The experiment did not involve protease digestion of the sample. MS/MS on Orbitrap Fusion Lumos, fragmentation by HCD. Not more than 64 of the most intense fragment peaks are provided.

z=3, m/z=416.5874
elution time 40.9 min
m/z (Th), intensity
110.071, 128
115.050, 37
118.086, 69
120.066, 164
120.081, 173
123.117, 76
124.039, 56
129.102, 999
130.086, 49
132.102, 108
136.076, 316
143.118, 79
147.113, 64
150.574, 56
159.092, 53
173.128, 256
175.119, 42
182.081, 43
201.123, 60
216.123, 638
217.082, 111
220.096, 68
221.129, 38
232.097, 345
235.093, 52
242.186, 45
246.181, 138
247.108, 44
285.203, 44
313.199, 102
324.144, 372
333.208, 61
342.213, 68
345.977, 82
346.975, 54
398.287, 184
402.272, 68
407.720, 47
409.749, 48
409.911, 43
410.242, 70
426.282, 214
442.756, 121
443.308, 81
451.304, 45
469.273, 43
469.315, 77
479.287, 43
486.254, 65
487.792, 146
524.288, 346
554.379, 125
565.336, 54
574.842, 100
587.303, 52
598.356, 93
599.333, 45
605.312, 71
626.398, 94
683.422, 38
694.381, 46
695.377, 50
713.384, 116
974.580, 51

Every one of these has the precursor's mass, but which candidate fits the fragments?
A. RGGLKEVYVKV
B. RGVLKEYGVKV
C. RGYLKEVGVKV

Candidate B. Matched b and y ions per candidate: 3 for A, 11 for B and 4 for C.

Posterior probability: 99%
Fragment matches:
mz,ion
136.076,imm(Y)
173.128,y_3++
426.282,b_4
398.287,a_4
246.181,y_2
554.379,b_5
313.199,b_3
118.086,y_1
402.272,y_4
342.213,b_6++
333.208,b_6-H2O++
565.336,y_5
694.381,y_6
285.203,a_3
683.422,b_6